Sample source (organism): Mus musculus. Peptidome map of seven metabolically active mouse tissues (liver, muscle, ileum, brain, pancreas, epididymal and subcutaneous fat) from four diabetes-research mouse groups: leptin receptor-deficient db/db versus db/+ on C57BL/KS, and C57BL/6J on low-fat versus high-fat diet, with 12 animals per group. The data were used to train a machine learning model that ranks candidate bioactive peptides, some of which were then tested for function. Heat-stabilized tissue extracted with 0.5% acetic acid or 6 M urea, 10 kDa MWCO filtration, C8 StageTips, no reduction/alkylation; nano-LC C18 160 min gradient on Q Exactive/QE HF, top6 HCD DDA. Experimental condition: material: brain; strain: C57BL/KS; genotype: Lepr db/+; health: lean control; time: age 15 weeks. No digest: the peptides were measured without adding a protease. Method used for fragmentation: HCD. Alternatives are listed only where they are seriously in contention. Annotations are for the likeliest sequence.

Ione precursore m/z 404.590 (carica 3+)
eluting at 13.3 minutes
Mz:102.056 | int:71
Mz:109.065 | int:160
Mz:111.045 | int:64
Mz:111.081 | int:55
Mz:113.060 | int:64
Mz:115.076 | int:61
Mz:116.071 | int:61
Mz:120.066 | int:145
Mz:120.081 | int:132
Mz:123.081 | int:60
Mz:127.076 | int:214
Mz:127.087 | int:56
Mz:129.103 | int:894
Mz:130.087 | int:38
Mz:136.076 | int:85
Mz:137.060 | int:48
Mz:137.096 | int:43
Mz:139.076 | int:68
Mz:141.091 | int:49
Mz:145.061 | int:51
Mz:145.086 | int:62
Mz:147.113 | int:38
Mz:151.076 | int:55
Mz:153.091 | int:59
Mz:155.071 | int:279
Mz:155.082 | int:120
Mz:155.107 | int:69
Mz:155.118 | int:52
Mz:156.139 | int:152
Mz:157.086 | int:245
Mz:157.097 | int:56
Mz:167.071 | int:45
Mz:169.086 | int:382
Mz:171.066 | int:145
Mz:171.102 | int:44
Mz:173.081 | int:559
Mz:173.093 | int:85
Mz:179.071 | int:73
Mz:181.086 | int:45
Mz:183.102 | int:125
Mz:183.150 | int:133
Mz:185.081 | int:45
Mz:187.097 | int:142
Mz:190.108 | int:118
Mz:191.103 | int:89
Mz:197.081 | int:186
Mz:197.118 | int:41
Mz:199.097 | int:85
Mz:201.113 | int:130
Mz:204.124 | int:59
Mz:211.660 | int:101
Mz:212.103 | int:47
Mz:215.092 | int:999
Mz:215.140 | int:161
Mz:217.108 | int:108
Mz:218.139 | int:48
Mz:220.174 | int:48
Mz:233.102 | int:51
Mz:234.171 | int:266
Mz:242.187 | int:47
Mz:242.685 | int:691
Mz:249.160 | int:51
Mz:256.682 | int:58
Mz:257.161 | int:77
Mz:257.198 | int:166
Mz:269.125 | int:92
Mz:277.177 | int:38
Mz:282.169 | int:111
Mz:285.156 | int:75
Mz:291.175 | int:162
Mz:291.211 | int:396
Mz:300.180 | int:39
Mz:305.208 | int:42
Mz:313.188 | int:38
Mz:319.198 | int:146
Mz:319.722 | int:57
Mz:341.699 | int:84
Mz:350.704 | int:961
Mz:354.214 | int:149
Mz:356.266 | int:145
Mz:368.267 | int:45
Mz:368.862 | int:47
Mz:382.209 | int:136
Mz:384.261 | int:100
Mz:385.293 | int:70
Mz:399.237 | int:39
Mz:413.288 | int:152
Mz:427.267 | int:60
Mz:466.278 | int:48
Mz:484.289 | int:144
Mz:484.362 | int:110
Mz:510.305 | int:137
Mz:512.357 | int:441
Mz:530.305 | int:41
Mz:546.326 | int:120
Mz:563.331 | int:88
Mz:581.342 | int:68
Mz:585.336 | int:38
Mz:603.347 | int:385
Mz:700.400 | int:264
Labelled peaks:
- y8++, 350.704
- b2++, 129.103
- b5, 512.357
- y7, 603.347
- y8, 700.400
- b2, 257.198
- b4, 413.288
- y3, 319.198
- y1, 120.066
- internal PGGGLK, 510.305
- internal PGGGL, 382.209
- y6, 546.326
- a5, 484.362
- internal KGVV, 384.261
- internal PGGG, 269.125
- y2, 191.103
- y2-H2O, 173.093
- y8-H2O++, 341.699
- internal GGGL, 285.156
- y1-H2O, 102.056
- a4, 385.293
- b5++, 256.682
- internal PGG, 212.103
- b6++, 305.208
- y7-H2O, 585.336
Possible sequences:
  KKGVVPGGGLKAT [near certain, 99%]
Molecular formula: C54H98N16O15 | Theoretical neutral mass: 1210.7398 Da | Bond coverage: 8 of 12 | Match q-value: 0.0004 | Measured neutral mass: 1210.748 Da